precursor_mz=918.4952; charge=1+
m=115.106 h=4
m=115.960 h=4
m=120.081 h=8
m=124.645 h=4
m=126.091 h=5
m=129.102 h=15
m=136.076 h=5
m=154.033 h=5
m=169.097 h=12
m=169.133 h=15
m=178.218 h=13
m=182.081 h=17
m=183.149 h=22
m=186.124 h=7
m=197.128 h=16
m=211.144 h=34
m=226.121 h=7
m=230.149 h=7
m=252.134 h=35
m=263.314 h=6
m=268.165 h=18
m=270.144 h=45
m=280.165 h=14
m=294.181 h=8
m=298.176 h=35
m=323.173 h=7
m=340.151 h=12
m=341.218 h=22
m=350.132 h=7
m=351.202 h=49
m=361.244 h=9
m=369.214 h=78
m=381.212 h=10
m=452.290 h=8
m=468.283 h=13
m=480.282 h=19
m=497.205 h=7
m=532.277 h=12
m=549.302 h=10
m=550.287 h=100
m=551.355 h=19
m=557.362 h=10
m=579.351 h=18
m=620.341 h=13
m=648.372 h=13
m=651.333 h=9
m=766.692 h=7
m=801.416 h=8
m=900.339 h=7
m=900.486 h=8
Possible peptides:
  VPATPLSAY [near certain]
Modified residues: none; Calculated mass: 917.4858 Da; Precursor mass error: +2.3 ppm; Intensity explained: 76%; Backbone bonds with an ion: 5 of 8; Measured neutral mass: 917.488 Da
Fragment annotation: y5 (550.287); b4 (369.214); b4-H2O (351.202); PAT internal (270.144); PLS internal (298.176); PAT-H2O internal (252.134); PL internal (211.144); PL-CO internal (183.149); a4 (341.218); a6 (551.355); PATPL internal (480.282); b3 (268.165); b6 (579.351); y1 (182.081); b2 (197.128); a2 (169.133); PLS-H2O internal (280.165); b7-H2O (648.372); PA internal (169.097); y3 (340.151); y5-H2O (532.277); y6 (651.333); p-H2O (900.486); y8-H2O (801.416); Y immonium (136.076)

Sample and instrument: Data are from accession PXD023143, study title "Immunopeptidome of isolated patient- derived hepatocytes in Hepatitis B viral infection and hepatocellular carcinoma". Organism: Homo sapiens. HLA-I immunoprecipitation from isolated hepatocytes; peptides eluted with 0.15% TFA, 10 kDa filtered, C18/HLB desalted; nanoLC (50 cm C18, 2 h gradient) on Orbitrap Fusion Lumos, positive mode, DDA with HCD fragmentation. Experimental condition: extract: HLA-I bound peptides (immunoprecipitation). Keep in mind that nobody digested this sample with a protease before measuring it. Setup: Orbitrap Fusion Lumos, HCD.